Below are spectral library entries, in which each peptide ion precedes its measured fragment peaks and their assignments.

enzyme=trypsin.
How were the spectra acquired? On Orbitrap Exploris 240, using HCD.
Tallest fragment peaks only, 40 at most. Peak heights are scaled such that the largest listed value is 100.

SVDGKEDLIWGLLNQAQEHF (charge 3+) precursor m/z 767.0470
159.092 -> 100 "imm. W"
159.113 -> 78 "a_2"
171.113 -> 9 "internal GL"
175.119 -> 12
187.107 -> 21 "b_2"
199.180 -> 9
201.123 -> 16 "internal DL-CO"
228.134 -> 8 "internal LN"
229.119 -> 11 "internal DL"
244.109 -> 18 "internal WG"
303.144 -> 30 "y_2"
357.191 -> 11 "internal IWG"
542.238 -> 9 "y_4-H2O"
560.247 -> 12 "y_4"
600.796 -> 15 "b_11^2+"
631.280 -> 35 "y_5"
658.305 -> 16
742.314 -> 11 "y_6-NH3"
753.372 -> 8
759.347 -> 14 "y_6"
768.909 -> 12
771.392 -> 27
844.401 -> 28 "b_8"
845.417 -> 11
856.354 -> 12 "y_7-NH3"
873.382 -> 58 "y_7"
875.399 -> 10
939.478 -> 11 "b_9-H2O"
957.489 -> 46 "b_9"
969.450 -> 12 "y_8-NH3"
986.468 -> 30 "y_8"
996.485 -> 10
997.466 -> 9
1014.494 -> 16
1099.554 -> 10 "y_9"
1127.579 -> 12
1156.571 -> 25 "y_10"
1200.593 -> 35 "b_11"
1313.677 -> 16 "b_12"
1342.662 -> 12 "y_11"
Confidence in the match: 0.99